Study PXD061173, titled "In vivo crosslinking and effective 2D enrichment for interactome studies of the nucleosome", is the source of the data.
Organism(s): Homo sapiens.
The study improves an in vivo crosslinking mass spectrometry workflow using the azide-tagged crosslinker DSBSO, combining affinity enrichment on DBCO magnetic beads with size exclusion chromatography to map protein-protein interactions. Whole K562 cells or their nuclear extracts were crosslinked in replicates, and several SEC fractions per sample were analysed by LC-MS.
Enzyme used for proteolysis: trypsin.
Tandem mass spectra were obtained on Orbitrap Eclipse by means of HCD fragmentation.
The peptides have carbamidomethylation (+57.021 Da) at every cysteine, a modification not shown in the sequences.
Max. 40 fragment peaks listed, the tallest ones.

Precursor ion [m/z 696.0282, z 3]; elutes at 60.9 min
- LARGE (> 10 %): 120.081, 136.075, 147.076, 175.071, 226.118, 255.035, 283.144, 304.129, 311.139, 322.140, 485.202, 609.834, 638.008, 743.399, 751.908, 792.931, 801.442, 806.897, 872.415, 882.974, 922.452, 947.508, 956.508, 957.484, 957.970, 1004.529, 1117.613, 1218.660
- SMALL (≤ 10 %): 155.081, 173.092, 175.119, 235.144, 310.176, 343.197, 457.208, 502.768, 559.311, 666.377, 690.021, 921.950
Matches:
1. SSFYVNGLTLGGQKCSVIR | 0.99
Theoretical neutral mass: 2085.0677 Da; Explained intensity: 84%; From protein: Profilin-1 (PFN1, P07737); Taxon: Homo sapiens; Measured neutral mass: 2085.063 Da; Stretches of unproven order: N6-G7, G12-C15, S16-I18
Ion assignments: 120.081 is F immonium; 136.075 is Y immonium; 147.076 is a2; 175.071 is b2; 175.119 is y1; 283.144 is int. FY-CO; 304.129 is b3-H2O; 311.139 is int. FY; 322.140 is b3; 457.208 is a4; 485.202 is b4; 502.768 is y9++; 559.311 is y10++; 609.834 is y11++; 638.008 is y17+++; 666.377 is y12++; 690.021 is prec-H2O+++; 743.399 is y14-NH3++; 751.908 is y14++; 792.931 is y15-NH3++; 801.442 is y15++; 806.897 is b15++; 882.974 is y16++; 947.508 is y8; 956.508 is y17++; 1004.529 is y9; 1117.613 is y10; 1218.660 is y11